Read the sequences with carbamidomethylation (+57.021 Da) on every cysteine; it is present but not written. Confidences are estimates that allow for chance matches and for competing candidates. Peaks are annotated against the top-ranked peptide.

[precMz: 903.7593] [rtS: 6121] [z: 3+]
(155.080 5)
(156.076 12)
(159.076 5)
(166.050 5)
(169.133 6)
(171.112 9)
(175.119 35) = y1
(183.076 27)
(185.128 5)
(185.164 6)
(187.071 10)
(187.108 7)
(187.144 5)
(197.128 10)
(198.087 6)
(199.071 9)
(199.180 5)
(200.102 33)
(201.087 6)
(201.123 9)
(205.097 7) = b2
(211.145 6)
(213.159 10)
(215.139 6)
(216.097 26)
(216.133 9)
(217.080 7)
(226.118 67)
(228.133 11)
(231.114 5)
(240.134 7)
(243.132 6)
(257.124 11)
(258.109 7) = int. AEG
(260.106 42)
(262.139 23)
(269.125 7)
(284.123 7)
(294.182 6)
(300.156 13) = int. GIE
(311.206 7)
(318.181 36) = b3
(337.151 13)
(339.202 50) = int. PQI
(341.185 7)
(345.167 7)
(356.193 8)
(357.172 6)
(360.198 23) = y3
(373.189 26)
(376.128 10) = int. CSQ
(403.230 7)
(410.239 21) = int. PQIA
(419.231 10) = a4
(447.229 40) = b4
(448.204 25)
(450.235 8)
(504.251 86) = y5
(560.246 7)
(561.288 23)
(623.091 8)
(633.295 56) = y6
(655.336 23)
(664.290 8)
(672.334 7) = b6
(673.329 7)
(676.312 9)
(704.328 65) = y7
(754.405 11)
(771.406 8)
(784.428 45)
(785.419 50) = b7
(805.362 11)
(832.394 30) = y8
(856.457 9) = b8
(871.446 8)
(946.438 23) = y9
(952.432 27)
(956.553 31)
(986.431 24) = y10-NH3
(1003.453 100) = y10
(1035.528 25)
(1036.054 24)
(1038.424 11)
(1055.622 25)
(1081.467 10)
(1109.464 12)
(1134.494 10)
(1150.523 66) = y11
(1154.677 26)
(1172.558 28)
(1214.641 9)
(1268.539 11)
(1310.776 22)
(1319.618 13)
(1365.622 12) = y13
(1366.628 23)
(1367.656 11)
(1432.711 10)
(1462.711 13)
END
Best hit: FGIEPQIALCSQSQFGNQAEGSGQR - 0.99
Modified residues: only the fixed ones | Formula: C114H177N35O40S | Monoisotopic mass: 2708.2613 Da | Error: -1.9 ppm | Cleavages seen: 16 of 24 | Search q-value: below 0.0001 | Organism: Ruegeria pomeroyi | Precursor neutral mass: 2708.256 Da
Probably mixed in: VCILFDGTDPAAVEAAR [z=2] - b2 260.106, b3 373.189, y8 784.428, y12 1172.558, y13 1319.618, y14 1432.711

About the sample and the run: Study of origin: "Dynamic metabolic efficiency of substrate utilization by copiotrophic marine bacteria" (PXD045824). Organisms in this study: Alteromonas macleodii and Ruegeria pomeroyi DSS-3. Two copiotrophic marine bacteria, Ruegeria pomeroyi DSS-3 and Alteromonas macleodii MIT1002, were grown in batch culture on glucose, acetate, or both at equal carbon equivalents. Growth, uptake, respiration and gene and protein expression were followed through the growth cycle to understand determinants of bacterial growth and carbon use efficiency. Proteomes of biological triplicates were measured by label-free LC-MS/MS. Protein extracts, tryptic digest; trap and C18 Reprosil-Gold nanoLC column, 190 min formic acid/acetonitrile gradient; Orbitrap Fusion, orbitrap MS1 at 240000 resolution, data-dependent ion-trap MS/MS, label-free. Experimental condition: strain: DSS-3; material: cells; medium: acetate. Protease: trypsin. MS/MS acquired on Orbitrap Fusion.